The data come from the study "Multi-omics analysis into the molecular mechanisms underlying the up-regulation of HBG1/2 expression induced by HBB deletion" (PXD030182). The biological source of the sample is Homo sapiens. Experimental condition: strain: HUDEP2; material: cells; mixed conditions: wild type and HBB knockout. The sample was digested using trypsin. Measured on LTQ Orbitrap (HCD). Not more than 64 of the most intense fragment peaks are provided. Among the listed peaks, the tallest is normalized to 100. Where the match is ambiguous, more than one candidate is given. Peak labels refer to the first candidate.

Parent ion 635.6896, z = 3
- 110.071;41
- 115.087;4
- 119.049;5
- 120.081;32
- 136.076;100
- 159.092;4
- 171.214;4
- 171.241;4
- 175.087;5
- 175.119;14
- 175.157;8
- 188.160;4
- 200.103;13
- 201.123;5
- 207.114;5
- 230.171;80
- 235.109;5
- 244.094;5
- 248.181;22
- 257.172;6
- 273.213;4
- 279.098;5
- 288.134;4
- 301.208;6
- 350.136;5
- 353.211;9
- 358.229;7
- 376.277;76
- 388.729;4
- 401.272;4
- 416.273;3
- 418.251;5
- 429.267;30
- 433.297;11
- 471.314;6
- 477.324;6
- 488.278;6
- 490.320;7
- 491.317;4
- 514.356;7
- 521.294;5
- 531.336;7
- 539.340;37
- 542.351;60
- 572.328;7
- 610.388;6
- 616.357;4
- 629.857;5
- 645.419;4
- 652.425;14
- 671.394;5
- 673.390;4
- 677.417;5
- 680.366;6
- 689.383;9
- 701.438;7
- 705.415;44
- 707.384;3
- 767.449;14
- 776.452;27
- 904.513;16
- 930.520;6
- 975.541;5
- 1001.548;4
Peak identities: 376.277: y1 +K[+229.1629] | 539.340: y2 +Y | 652.425: y3 +L | 767.449: y4 +D | 930.520: y5 +Y | 1001.548: y6 +A | 301.208: b1 +[+229.1629]-A | 429.267: b2 +Q | 542.351: b3 +L | 705.415: b4 +Y | 776.452: b5 +A | 904.513: b6 +Q | 975.541: b7 +A | 273.213: a1 | 401.272: a2 | 514.356: a3 | 677.417: a4 | 200.103: int. AQ | 207.114: int. YA-CO | 235.109: int. YA | 279.098: int. YD | 350.136: int. AYD | 136.076: imm. Y | 230.171: cleaved tag
Matches: {"[+229.1629]-AQLYAQAYDLYK[+229.1629]": "99%"}
PTMs: a TMT 6/10/11-plex tag on the N-terminus and a TMT 6/10/11-plex tag on K12
Monoisotopic mass: 1904.0449 Da
Precursor mass error: +1.1 ppm
Share of listed intensity explained: 65%
Backbone bonds with an ion: 11 of 11
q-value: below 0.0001
Protein's organism: Homo sapiens
Precursor neutral mass: 1904.047 Da
Stretches of unproven order: none